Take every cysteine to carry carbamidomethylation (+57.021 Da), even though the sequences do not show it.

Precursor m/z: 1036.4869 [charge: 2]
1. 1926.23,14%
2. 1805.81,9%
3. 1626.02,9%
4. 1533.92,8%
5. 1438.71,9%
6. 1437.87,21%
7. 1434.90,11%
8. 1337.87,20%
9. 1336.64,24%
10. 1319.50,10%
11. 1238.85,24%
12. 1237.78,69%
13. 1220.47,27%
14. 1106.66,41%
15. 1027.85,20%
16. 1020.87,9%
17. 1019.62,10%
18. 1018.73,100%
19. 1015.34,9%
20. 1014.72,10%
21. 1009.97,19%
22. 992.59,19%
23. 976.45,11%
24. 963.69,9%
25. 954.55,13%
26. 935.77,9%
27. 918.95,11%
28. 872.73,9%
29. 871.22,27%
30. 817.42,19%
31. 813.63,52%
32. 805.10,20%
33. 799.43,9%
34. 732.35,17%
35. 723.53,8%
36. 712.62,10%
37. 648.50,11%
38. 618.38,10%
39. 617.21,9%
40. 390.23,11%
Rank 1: MAEDSTTVMNFLNDLKDK - 99%
Elemental formula: C87H142N22O32S2
Monoisotopic mass: 2070.9602 Da
Error: -0.5 ppm
Cleavages seen: 12 of 17
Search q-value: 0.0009
Fragment assignments: 390.23 = y3, 617.21 = b6-H2O, 618.38 = y5, 732.35 = y6, 813.63 = y14++, 817.42 = b8-H2O, 871.22 = y15++, 935.77 = y16++, 963.69 = b17++, 992.59 = y8, 1027.85 = precursor-H2O++, 1106.66 = y9, 1237.78 = y10, 1238.85 = y10 isotope, 1336.64 = y11, 1437.87 = y12, 1438.71 = y12 isotope, 1626.02 = y14

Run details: Source species: Saccharomyces cerevisiae. Recorded for this sample: material: daughter cells; treatment: alpha-factor synchronization; time: one cell cycle after G1 release; fraction: fraction 3. Protease for the digest: trypsin. The instrument in this experiment was LTQ Orbitrap. Expect fragment mass errors of up to 0.5 m/z.